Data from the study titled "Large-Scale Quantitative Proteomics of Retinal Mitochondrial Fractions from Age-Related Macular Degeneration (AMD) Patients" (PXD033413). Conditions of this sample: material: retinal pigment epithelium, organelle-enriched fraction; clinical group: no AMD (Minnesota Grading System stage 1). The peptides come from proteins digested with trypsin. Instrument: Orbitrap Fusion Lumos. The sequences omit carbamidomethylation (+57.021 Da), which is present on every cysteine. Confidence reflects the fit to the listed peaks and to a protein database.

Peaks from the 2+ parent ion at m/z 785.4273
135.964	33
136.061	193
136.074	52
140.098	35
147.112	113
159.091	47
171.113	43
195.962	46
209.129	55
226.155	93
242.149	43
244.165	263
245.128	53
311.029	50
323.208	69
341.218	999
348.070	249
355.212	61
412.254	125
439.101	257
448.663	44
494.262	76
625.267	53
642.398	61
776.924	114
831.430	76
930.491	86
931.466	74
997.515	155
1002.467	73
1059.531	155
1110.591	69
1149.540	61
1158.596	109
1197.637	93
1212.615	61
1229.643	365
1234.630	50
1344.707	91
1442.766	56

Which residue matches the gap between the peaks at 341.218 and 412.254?
Here the gap is 71.036, a match for alanine (A) with its residue mass of 71.037.

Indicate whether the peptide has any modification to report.
None to report.

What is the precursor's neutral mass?
Result 1568.840 Da; calc: (m/z − 1.00728) × 2.

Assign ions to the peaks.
[(147.11, "y1 +K"), (244.17, "y2 +P"), (341.22, "y3 +P"), (412.25, "y4 +A"), (997.52, "y9"), (1110.59, "y10 +I"), (1197.64, "y11 +S"), (1344.71, "y12 +F"), (226.16, "b2 +KP"), (831.43, "b7"), (930.49, "b8 +V"), (1059.53, "b9 +E"), (1158.60, "b10 +V"), (1229.64, "b11 +A"), (323.21, "y3-H2O"), (209.13, "b2-NH3"), (355.21, "b3-H2O"), (1212.62, "b11-NH3"), (776.92, "precursor-NH3²⁺"), (171.11, "internal VA"), (245.13, "internal PF")]

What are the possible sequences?
KPFSIEEVEVAPPK
Confidence in the match: almost certain

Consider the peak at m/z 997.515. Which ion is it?
At m/z 997.515 the ion is y9, which denotes the last 9 residues (EEVEVAPPK), charge 1+.